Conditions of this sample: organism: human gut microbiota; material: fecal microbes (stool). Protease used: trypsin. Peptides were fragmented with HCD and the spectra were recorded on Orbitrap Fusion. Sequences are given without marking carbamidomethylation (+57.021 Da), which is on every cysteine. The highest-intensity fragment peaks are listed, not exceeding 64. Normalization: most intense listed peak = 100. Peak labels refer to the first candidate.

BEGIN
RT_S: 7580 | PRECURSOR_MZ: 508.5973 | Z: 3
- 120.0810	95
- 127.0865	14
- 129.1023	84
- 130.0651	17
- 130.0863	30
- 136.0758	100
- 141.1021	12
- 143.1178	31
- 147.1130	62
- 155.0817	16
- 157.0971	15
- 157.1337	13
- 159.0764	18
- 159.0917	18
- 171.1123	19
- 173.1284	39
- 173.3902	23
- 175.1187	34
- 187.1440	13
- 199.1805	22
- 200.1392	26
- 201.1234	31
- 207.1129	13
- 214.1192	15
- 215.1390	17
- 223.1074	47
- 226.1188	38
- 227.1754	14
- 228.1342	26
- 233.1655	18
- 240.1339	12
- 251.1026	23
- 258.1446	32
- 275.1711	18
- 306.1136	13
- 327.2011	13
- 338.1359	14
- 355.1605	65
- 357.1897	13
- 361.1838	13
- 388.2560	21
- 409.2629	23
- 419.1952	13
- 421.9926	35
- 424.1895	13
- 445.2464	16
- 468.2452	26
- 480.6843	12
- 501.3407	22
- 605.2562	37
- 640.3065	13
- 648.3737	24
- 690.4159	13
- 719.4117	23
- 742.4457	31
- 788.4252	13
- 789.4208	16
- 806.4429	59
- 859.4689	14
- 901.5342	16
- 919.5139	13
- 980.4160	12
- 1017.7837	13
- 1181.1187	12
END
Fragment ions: y1-H2O 129.1023, y1-NH3 130.0863, imm. Y 136.0758, y1 147.1130, a2 223.1074, b2 251.1026, y2-NH3 258.1446, y2 275.1711, int SAM[Oxidation] 306.1136, int PQE 355.1605, y3 388.2560, int ISAM[Oxidation] 419.1952, int AM[Oxidation]IL 445.2464, int PQEI 468.2452, y4 501.3407, b5 605.2562, y5 648.3737, y6 719.4117, y7-CH4SO 742.4457, y7-NH3 789.4208, y7 806.4429
Shortlist:
  YSPQEISAM[Oxidation]ILQK	0.99
Formula: C67H110N16O22S | Share of listed intensity explained: 47% | Cleavages seen: 9 of 12 | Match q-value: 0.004 | Precursor neutral mass: 1522.770 Da | Termini: one end was not made by the enzyme